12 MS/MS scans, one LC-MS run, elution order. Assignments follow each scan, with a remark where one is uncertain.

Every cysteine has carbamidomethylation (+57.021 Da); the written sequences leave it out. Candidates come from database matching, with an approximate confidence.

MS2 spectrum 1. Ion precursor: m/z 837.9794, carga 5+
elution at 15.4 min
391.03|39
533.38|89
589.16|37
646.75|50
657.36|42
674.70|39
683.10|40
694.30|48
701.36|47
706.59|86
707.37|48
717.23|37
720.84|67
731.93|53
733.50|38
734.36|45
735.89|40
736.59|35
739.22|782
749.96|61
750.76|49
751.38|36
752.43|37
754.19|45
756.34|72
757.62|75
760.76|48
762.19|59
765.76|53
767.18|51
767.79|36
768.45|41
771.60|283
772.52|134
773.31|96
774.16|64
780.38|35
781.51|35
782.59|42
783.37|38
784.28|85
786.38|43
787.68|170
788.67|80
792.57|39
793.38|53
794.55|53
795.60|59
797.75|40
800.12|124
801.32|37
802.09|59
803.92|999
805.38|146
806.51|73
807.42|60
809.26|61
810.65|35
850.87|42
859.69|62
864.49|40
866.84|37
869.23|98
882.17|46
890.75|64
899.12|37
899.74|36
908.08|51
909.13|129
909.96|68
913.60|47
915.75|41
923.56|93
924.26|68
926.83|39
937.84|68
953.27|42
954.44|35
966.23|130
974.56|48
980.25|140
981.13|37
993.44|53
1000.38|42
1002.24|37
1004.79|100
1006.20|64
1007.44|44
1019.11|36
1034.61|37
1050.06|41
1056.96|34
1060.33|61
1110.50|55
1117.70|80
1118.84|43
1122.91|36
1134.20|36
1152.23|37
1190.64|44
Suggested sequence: no reliable match

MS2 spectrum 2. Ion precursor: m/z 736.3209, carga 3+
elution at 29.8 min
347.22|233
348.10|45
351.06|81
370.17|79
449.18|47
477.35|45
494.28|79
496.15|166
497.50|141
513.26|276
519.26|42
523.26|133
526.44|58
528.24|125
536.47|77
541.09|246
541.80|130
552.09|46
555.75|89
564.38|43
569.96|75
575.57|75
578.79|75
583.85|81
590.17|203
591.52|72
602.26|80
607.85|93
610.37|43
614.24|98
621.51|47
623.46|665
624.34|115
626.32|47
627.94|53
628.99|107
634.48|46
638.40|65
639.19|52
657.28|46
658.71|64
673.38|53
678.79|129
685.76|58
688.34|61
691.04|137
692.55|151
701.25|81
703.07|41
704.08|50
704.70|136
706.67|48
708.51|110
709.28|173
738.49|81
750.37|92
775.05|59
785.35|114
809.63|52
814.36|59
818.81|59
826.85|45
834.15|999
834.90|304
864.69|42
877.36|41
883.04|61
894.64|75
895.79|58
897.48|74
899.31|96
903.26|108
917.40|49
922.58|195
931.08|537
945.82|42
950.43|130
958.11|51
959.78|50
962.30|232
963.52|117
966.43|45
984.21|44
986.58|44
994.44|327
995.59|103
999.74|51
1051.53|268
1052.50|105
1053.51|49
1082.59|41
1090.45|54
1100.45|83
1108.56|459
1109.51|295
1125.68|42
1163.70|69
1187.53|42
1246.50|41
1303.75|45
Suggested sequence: [+27.9949]-TCNHPVPQHGGPFCAGDATR
Estimated confidence: low
Next best: nothing close
Marked peaks: y3+ (347.22); y5+ (519.26); y10++ (526.44); b4+ (541.09); b10++ (578.79); y6+ (590.17); y17+++ (602.26); y12++ (623.46); a6+ (709.28); y7+ (750.37); y15++ (785.35); y16++ or b7+ (834.15); y8+ (897.48); b17++ (931.08); b8+ (962.30); b18++ (966.43); y9+ (994.44); y9+ iso1 (995.59); y10+ (1051.53); y10+ iso1 (1052.50); y11+ (1108.56); y11+ iso1 (1109.51)

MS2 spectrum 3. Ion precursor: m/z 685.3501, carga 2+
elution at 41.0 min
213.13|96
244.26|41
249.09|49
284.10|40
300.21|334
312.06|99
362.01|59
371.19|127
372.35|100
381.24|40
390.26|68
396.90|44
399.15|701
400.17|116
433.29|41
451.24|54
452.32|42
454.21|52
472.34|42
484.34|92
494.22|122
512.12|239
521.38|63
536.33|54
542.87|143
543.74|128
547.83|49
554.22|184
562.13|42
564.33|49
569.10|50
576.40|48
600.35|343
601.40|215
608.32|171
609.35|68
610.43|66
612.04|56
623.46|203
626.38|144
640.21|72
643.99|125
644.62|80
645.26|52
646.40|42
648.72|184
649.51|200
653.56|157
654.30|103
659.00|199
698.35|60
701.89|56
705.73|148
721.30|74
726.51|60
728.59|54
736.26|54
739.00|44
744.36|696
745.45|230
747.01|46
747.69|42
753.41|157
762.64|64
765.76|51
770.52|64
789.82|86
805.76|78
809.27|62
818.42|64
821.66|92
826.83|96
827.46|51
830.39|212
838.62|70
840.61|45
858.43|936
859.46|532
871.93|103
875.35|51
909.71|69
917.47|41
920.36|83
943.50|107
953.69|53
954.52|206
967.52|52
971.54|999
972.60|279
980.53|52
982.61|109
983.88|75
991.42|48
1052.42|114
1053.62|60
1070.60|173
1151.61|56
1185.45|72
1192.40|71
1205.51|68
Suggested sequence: SPDVINGSPIS[+27.9949]QK
Estimated confidence: high
Next best: nothing close
Marked peaks: b3+ (300.21); a4+ (371.19); b4-H2O+ (381.24); y3+ (390.26); b4+ (399.15); b4+ iso1 (400.17); a5+ (484.34); b5-H2O+ (494.22); y5+ (600.35); b6-H2O+ (608.32); b6+ (626.38); y7+ (744.36); y7+ iso1 (745.45); b8-NH3+ (753.41); b8+ (770.52); y8+ (858.43); y8+ iso1 (859.46); y9-NH3+ (954.52); y9+ (971.54); y9+ iso1 (972.60); b10+ (980.53); y10+ (1070.60); b12-H2O+ (1205.51)

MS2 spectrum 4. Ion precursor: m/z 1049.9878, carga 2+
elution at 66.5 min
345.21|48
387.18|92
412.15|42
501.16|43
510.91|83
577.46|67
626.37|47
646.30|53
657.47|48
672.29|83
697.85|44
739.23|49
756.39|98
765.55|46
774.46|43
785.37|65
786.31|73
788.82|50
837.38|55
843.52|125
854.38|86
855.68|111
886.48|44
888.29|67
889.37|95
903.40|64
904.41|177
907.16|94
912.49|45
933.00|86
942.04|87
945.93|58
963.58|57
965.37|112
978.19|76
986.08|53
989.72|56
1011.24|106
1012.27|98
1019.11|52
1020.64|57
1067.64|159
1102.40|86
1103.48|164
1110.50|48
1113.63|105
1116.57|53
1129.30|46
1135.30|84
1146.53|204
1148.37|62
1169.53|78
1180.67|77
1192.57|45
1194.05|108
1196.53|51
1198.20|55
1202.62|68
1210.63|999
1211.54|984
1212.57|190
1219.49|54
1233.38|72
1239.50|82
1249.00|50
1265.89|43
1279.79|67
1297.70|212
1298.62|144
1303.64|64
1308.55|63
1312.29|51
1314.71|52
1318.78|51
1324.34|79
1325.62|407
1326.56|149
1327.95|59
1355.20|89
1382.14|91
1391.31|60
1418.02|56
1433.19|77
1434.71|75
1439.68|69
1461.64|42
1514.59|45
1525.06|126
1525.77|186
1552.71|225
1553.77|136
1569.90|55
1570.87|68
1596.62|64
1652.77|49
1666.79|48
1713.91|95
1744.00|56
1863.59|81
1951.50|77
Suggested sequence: none found

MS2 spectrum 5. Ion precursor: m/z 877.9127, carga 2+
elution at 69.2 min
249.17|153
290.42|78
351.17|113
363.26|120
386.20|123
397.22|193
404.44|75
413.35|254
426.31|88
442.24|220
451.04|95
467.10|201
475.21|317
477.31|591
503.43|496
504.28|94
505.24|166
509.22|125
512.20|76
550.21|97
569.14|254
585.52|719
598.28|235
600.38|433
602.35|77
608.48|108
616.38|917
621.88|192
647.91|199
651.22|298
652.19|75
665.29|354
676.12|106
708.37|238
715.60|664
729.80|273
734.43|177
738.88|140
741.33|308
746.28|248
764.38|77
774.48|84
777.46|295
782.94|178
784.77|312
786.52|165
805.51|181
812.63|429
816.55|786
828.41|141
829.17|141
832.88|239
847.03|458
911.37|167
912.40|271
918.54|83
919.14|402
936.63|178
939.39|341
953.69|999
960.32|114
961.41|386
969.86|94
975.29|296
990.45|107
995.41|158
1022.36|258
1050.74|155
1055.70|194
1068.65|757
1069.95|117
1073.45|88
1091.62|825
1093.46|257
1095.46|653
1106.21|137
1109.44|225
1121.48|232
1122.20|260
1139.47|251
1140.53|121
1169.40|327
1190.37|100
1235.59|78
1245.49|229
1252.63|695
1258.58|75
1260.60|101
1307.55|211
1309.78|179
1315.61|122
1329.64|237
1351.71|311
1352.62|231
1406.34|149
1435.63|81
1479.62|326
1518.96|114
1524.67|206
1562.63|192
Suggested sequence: [+27.9949]-YSFCTDHTVLVQTR
Estimated confidence: low
Next best: YS[+27.9949]FCTDHTVLVQTR [very low]
Marked peaks for the leading candidate: y3-H2O+ (386.20); y3+ (404.44); b3+ (426.31); y8++ (477.31); y4+ (503.43); y4+ iso1 (504.28); y10++ (585.52); y5+ (616.38); y11++ (665.29); y6+ (715.60); y12++ (738.88); y7+ (816.55); y8-NH3+ (936.63); b7+ (939.39); y8+ (953.69); b8-H2O+ (1022.36); y9+ (1068.65); b9-H2O+ (1121.48); b9+ (1139.47); b9+ iso1 (1140.53); y10+ (1169.40); b10-NH3+ (1235.59); b10+ (1252.63); y11+ (1329.64); b11+ (1351.71); b11+ iso1 (1352.62); b12+ (1479.62); b13-H2O+ (1562.63)

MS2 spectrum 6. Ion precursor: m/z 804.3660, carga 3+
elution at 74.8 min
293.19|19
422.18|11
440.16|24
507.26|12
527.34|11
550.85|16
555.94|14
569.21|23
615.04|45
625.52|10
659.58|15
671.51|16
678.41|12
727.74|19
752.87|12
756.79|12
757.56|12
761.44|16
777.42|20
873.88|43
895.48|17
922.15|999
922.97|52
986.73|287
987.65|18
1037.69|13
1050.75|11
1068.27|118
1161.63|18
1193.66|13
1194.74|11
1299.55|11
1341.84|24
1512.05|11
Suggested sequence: [+27.9949]-TFYEPGEEITYSCKPGYVSR
Estimated confidence: very low
Next best: nothing close
Marked peaks: b3+ (440.16); b4+ (569.21); y16+++ (615.04); y15++ (873.88); y16++ (922.15); y17++ (986.73); y18++ (1068.27)

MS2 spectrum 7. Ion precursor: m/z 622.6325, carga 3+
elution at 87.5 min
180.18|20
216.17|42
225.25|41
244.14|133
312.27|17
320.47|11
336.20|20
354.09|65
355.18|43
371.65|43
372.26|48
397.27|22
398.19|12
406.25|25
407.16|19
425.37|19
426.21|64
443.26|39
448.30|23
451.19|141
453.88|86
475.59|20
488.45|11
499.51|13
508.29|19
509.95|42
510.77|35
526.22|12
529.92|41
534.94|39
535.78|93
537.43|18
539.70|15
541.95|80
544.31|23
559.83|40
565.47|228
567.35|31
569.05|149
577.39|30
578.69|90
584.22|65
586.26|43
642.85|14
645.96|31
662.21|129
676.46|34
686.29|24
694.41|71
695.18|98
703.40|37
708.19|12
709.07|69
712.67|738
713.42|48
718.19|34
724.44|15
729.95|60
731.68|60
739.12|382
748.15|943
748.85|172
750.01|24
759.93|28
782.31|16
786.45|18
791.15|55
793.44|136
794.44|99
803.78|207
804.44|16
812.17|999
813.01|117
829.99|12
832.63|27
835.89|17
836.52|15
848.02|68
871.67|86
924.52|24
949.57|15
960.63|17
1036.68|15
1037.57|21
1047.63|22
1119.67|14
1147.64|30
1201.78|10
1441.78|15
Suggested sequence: [+27.9949]-SGAQATWTELPWPHEK
Estimated confidence: moderate
Next best: S[+27.9949]GAQATWTELPWPHEK [very low]
Marked peaks for the leading candidate: a3+ (216.17); b3+ (244.14); b4-H2O+ (354.09); b4+ (372.26); y6++ (397.27); b5-NH3+ (426.21); b5+ (443.26); y7++ (453.88); y13-H2O+++ (535.78); y13+++ (541.95); b6+ (544.31); y14+++ (565.47); y9++ (569.05); y15-H2O+++ or y15-NH3+++ (578.69); y10++ (662.21); y11-H2O++ (703.40); y11++ (712.67); y12-H2O++ (739.12); y12++ (748.15); y6+ (793.44); y13++ (812.17)

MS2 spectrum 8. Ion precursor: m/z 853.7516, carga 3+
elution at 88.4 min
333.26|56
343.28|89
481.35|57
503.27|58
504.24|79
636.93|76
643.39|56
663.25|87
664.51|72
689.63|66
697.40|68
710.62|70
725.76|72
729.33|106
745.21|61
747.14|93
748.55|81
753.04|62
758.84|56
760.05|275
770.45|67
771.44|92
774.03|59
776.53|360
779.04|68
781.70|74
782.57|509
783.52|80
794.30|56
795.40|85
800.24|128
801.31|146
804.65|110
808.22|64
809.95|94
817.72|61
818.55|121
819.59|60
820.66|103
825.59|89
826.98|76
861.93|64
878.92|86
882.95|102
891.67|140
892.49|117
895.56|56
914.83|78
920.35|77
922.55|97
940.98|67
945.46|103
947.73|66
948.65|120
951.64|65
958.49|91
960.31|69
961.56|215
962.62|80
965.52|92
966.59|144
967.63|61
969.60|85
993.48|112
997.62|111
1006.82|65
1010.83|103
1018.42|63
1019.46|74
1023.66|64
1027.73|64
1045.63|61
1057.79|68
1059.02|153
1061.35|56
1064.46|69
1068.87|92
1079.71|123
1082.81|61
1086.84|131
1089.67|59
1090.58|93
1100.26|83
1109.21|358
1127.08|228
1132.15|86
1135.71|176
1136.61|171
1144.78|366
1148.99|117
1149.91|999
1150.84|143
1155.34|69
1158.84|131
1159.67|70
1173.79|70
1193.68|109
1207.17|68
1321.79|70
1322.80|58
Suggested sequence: [+27.9949]-SVPPSASHVAPTETFTYEWTVPK
Estimated confidence: very low
Next best: SVPPSAS[+27.9949]HVAPTETFTYEWTVPK [very low]; SVPPS[+27.9949]ASHVAPTETFTYEWTVPK [very low]; S[+27.9949]VPPSASHVAPTETFTYEWTVPK [very low]
Marked peaks for the leading candidate: y3+ (343.28); b15-H2O++ (760.05); y21-H2O+++ (776.53); y21+++ (782.57); y13++ (800.24); y7+ (922.55); b10+ (961.56); b10+ iso1 (962.62); b18++ (965.52); b20-H2O++ (1100.26); b20++ (1109.21); b21-H2O++ (1149.91); b21++ (1158.84); b22++ (1207.17)

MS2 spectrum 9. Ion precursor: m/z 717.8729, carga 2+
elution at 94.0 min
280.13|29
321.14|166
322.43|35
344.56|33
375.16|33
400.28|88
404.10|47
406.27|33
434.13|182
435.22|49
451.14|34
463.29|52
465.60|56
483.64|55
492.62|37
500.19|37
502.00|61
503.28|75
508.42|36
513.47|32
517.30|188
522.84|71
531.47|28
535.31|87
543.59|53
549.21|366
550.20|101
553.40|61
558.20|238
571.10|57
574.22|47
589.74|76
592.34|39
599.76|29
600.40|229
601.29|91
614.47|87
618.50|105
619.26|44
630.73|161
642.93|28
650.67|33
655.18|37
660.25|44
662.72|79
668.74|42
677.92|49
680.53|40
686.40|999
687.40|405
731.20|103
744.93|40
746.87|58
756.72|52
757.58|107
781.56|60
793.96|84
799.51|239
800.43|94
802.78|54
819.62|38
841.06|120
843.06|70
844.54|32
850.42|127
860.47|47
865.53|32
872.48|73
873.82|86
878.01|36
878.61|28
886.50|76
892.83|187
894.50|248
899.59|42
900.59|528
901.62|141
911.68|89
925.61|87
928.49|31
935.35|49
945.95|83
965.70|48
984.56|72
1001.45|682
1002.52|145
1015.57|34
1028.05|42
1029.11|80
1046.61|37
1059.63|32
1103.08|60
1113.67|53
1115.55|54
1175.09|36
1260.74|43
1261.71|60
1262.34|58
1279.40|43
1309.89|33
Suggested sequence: [+27.9949]-YEITTIHNLFR
Estimated confidence: high
Next best: nothing close
Marked peaks: b2+ (321.14); y6++ (400.28); a3+ (406.27); b3+ (434.13); b4-H2O+ (517.30); b4+ (535.31); y4+ (549.21); y4+ iso1 (550.20); y9++ (558.20); y5+ (686.40); y5+ iso1 (687.40); y6+ (799.51); y6+ iso1 (800.43); b7+ (886.50); y7+ (900.59); y7+ iso1 (901.62); y8-NH3+ (984.56); y8+ (1001.45); y8+ iso1 (1002.52); b9+ (1113.67); b10+ (1260.74)

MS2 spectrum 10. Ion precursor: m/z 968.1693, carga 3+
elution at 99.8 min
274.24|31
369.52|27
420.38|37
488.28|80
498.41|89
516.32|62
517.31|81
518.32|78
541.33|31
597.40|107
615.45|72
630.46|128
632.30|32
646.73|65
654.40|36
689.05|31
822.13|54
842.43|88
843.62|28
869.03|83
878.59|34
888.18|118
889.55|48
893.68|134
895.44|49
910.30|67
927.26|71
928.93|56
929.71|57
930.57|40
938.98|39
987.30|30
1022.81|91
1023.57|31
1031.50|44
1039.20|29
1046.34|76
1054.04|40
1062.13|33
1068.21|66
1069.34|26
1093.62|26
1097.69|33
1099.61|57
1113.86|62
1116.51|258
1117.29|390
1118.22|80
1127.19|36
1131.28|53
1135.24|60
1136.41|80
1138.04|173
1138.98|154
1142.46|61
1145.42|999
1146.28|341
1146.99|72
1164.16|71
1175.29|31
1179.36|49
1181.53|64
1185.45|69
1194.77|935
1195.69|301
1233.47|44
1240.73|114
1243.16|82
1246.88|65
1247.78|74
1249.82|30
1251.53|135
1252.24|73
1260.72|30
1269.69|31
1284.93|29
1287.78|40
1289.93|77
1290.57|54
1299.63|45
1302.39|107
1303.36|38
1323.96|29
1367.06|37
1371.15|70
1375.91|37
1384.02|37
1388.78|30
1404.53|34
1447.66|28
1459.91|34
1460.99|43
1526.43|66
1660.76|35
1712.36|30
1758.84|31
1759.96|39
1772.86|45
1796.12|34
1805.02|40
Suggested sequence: not identified

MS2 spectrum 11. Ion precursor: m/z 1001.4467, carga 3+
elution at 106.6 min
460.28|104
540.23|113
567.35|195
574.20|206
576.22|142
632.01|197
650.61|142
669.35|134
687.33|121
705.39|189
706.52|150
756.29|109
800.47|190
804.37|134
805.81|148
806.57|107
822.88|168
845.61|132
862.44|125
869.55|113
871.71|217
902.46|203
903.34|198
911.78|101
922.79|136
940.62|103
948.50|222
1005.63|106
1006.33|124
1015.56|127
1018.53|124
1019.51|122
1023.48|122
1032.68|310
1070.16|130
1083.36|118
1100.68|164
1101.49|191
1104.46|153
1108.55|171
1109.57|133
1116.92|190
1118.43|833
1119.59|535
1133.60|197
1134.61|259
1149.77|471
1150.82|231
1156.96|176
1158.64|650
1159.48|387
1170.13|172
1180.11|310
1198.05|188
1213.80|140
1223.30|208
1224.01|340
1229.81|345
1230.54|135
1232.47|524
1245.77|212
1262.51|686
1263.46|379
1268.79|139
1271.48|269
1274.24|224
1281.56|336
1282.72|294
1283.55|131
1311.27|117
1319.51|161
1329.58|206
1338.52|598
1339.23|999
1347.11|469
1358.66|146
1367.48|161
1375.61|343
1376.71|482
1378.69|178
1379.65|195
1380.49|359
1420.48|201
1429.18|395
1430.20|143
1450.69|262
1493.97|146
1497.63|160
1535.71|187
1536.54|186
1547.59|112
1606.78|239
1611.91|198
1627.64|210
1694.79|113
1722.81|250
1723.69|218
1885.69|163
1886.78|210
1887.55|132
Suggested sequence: ELS[+27.9949]SFIDKGQELCADYSENTFTEYK
Estimated confidence: very low
Next best: ELSS[+27.9949]FIDKGQELCADYSENTFTEYK [very low]; [+27.9949]-ELSSFIDKGQELCADYSENTFTEYK [very low]
Marked peaks for the leading candidate: y4+ (540.23); b10++ (567.35); b5-H2O+ (574.20); b11++ (632.01); y5-H2O+ (669.35); y5+ (687.33); b6+ (705.39); b14++ or y20+++ (804.37); y7+ (902.46); b8+ (948.50); b9+ (1005.63); y9-NH3+ (1101.49); y9+ (1118.43); y9+ iso1 (1119.59); b10+ (1133.60); y19++ (1149.77); b20++ (1158.64); b21++ (1232.47); b11+ (1262.51); b11+ iso1 (1263.46); y10+ (1281.56); b23++ (1347.11); b12+ (1375.61); y23++ (1380.49); b13+ (1535.71); b13+ iso1 (1536.54); b14+ (1606.78); y13+ (1627.64)

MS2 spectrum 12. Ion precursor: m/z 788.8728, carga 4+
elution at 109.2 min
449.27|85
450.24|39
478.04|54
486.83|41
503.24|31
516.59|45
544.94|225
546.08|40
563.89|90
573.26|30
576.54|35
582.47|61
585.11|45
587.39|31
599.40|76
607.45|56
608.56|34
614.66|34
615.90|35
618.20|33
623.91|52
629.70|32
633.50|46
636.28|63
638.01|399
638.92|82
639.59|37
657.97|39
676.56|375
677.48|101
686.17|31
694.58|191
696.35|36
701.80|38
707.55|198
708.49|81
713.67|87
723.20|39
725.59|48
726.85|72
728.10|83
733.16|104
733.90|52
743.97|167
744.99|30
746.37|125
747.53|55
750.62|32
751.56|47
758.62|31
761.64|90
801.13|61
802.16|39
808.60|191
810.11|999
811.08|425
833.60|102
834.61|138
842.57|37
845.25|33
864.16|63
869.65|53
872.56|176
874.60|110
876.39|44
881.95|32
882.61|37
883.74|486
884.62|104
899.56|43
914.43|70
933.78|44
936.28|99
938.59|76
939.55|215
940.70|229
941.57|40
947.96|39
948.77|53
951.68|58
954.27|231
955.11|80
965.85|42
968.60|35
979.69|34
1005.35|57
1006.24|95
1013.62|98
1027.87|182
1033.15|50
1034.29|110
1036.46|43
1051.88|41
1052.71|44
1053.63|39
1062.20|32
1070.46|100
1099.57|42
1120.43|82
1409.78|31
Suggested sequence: [+27.9949]-FSSHVGGTLGQFYQEVLWGSPAASDDGRR
Estimated confidence: low
Next best: FSS[+27.9949]HVGGTLGQFYQEVLWGSPAASDDGRR [very low]; FS[+27.9949]SHVGGTLGQFYQEVLWGSPAASDDGRR [very low]; FSSHVGGT[+27.9949]LGQFYQEVLWGSPAASDDGRR [very low]
Marked peaks for the leading candidate: y4+ (503.24); y11++ (544.94); y5+ (618.20); y12++ (638.01); y13++ (694.58); y19+++ (728.10); y14++ (743.97); y15++ (808.60); y16++ (872.56); b16-H2O++ (874.60); b16++ (883.74); b9+ (914.43); y17++ (954.27); y18++ (1027.87); y11-H2O+ (1070.46); b11+ (1099.57); y20++ (1120.43); b13+ (1409.78)

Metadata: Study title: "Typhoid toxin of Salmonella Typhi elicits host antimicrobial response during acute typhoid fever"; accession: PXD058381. Origin (species): Homo sapiens. The proteins were cleaved with trypsin. The fragmentation method was CID, and the measurements were made on LTQ Orbitrap Elite. The fragment scans are low resolution (about ±0.5 m/z).